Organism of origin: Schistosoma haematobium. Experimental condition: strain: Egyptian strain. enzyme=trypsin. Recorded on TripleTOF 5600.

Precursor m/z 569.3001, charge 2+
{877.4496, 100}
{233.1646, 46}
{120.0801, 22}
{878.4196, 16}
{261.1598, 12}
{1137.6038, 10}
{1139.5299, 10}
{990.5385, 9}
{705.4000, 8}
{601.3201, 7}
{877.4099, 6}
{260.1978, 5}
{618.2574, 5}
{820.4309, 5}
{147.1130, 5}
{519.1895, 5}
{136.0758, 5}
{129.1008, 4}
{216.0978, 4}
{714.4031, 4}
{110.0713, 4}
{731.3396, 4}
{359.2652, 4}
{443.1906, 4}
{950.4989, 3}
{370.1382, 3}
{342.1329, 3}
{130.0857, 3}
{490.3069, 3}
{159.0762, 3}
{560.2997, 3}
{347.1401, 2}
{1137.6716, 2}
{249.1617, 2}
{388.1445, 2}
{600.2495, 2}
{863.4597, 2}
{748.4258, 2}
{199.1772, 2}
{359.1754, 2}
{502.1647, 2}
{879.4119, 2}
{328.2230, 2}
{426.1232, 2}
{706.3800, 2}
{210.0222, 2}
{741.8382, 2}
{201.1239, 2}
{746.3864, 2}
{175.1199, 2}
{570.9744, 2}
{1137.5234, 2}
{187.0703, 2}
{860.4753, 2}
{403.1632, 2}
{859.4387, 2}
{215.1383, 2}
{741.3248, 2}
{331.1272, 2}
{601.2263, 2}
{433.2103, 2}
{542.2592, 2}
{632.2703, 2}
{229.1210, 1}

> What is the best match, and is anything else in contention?
FIGDSQMVLK, probability 99%

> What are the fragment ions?
147.1130 (y1+) | 260.1978 (y2+) | 359.2652 (y3+) | 490.3069 (y4+) | 705.4000 (y6+) | 820.4309 (y7+) | 877.4496 (y8+) | 990.5385 (y9+) | 261.1598 (b2+) | 433.2103 (b4+) | 878.4196 (b8+) | 130.0857 (y1-NH3+) | 859.4387 (y8-H2O+) | 233.1646 (a2+) | 560.2997 (precursor-H2O++) | 1137.6038 (precursor+) | 216.0978 (internal-SQ) | 331.1272 (internal-DSQ) | 347.1401 (internal-SQM) | 359.1754 (internal-QMV) | 120.0801 (imm(F))

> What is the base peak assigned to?
The peak at m/z 877.4496 belongs to y8+, i.e. the last 8 residues (GDSQMVLK), charge 1+.

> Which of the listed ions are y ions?
y1, y2, y3, y4, y6, y7, y8 and y9.

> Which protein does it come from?
thioredoxin-disulfide reductase (NADPH) (TXNRD2_1, A0A922LYP6), residues 115 to 124; number of other genes with the same peptide: 1.

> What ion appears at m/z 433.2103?
The peak at m/z 433.2103 belongs to b4+, i.e. the first 4 residues (FIGD), charge 1+.